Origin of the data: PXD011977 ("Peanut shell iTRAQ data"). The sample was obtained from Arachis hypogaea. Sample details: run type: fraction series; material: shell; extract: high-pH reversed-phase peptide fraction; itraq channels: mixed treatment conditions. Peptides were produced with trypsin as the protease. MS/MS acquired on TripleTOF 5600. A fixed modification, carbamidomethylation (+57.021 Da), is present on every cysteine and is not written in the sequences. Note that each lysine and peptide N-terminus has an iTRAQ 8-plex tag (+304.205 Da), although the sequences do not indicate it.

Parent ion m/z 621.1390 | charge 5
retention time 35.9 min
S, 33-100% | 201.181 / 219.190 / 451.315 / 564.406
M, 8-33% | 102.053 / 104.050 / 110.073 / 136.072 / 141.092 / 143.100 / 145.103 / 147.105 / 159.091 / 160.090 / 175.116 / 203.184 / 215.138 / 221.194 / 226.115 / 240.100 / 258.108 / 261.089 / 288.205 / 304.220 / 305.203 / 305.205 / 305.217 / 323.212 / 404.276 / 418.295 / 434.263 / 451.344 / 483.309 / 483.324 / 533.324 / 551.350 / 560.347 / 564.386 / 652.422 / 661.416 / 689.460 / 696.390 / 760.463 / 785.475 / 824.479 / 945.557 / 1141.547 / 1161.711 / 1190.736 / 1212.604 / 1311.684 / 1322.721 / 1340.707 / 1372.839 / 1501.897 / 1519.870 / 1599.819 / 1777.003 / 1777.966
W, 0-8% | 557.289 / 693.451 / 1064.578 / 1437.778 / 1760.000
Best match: IDKPGALSEQELMEQMELK
Confidence in the match: confident, 99%
PTMs: only the fixed ones | Chemical formula: C114[13C]21H229N32[15N]3O42S2 | Monoisotopic mass: 3100.6916 Da | Mass error: -10.6 ppm | Bond coverage: 13 of 18 | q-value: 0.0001 | Protein match: ADP-ribosylation factor-like protein (DS421_19g673460, A0A6B9VFE2) | Residues: 133-151 | Species: Arachis hypogaea | Precursor neutral mass: 3100.659 Da | Stretches of unproven order: P4-G5, S8-E9, Q10-E11, M13-Q15
Explained peaks:
- y1, 451.315
- y2, 564.406
- y3, 693.451
- y4, 824.479
- y7, 1212.604
- b1, 418.295
- b2, 533.324
- b3^2, 483.309
- b5^2, 560.347
- b6, 1190.736
- b7^2, 652.422
- b9, 1519.870
- b9^2, 760.463
- b11, 1777.003
- b12^2, 945.557
- y6-NH3, 1064.578
- b5-H2O^2, 551.350
- b8-H2O, 1372.839
- b9-H2O, 1501.897
- b11-NH3, 1760.000
- imm. M, 104.050